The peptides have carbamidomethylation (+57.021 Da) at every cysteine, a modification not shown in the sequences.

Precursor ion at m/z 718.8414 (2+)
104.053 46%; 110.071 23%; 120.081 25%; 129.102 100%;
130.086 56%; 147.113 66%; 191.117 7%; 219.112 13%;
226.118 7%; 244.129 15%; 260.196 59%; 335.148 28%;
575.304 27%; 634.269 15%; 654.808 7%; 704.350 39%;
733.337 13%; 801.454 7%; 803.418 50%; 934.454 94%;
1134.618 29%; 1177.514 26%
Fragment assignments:
m/z 129.102: y1-H2O
m/z 934.454: y8
m/z 147.113: y1
m/z 260.196: y2
m/z 130.086: y1-NH3
m/z 803.418: y7
m/z 104.053: imm. M
m/z 704.350: y6
m/z 575.304: y5
m/z 244.129: int(DK)
m/z 634.269: b6
m/z 733.337: b7
m/z 654.808: y11++
Likeliest peptide: GAMDKMVEGEEIK (confident)
Modified residues: none
Monoisotopic mass: 1435.6687 Da
Mass error: -0.3 ppm
Cleavages seen: 7 of 12
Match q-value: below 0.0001
Precursor neutral mass: 1435.668 Da
Residues the ladder does not order: G1-A2, M3-K5, G9-E11

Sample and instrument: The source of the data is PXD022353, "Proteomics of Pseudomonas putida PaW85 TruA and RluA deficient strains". The biological source of the sample is Pseudomonas putida KT2440. Sample details: strain: PaW85 (KT2440 isogenic); material: whole cells; genotype: truA deletion; medium: M9 glucose + casamino acids; time: mid-log phase. The protease here was trypsin. Spectrometer: LTQ Orbitrap XL.